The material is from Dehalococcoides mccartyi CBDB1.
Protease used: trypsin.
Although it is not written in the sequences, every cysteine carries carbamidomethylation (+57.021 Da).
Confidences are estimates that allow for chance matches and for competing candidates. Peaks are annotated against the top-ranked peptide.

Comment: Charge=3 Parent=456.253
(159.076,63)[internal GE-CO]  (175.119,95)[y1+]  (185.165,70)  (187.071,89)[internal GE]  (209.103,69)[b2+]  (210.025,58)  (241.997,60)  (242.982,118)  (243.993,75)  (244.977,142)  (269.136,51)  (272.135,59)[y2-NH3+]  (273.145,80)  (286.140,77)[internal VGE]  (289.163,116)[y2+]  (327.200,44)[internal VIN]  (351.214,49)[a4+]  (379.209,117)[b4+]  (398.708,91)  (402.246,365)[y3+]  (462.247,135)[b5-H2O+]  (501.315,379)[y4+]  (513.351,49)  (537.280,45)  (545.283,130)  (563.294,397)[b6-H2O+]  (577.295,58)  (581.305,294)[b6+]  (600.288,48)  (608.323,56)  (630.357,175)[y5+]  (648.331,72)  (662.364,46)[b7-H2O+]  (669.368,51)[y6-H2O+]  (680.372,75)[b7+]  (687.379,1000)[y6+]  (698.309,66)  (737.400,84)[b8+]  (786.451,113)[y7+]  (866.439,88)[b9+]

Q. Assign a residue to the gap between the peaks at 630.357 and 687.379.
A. Measured gap 57.022 versus residue mass 57.021: a match to glycine (G).

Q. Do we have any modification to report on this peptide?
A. Modifications to report: none.

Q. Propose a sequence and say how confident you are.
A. HAGITTVGEVINR
Confidence in the match: secure

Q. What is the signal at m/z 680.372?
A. m/z 680.372 is b7+: the first 7 residues (HAGITTV), charge 1+.

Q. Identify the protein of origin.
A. DNA-directed RNA polymerase subunit alpha (rpoA, Q3ZZP6), residues 265 to 277.

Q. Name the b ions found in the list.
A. b2, b4, b6, b7, b8 and b9.

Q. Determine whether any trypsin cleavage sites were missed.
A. No, none.